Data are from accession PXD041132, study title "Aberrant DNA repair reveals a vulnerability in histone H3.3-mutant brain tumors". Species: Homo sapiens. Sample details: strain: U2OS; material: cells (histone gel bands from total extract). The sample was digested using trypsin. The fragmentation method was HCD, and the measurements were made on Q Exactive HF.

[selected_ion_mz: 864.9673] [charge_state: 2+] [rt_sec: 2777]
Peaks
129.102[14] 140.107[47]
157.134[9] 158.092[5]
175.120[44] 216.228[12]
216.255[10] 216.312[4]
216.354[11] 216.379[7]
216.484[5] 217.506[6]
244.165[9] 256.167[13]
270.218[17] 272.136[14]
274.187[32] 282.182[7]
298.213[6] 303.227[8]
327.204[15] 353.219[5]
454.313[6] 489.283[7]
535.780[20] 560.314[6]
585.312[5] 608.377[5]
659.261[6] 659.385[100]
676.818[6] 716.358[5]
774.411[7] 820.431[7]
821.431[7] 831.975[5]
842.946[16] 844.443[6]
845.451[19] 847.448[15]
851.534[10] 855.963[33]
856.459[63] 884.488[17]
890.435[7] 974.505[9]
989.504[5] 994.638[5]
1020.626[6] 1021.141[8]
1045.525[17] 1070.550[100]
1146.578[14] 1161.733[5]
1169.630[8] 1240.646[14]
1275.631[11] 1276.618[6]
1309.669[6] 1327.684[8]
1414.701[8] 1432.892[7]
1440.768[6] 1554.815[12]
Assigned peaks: 175.12: y_1 +R; 489.28: y_4 +SLN; 560.31: y_5 +A; 659.39: y_6 +V; 774.41: y_7 +D; 845.45: y_8 +A; 974.51: y_9 +E; 1045.53: y_10 +A; 1146.58: y_11 +T; 1275.63: y_12 +E; 716.36: y_13^2 +R; 298.21: b_2 +K(prop)L; 454.31: b_3 +R; 884.49: b_7; 1070.55: b_9 +AD; 535.78: b_9^2; 1169.63: b_10 +V; 585.31: b_10^2; 1240.65: b_11 +A; 1327.68: b_12 +S; 1440.77: b_13 +L; 1554.82: b_14 +N; 158.09: y_1-NH3; 272.14: y_2-NH3; 1414.70: y_13-NH3; 1309.67: b_12-H2O; 157.13: a_1; 270.22: a_2; 855.96: p-H2O^2; 856.46: p-NH3^2
Call: K(prop)LRETAEADVASLNR (medium); else (prop)-KLRETAEADVASLNR (very low)
Measured neutral mass: 1727.920 Da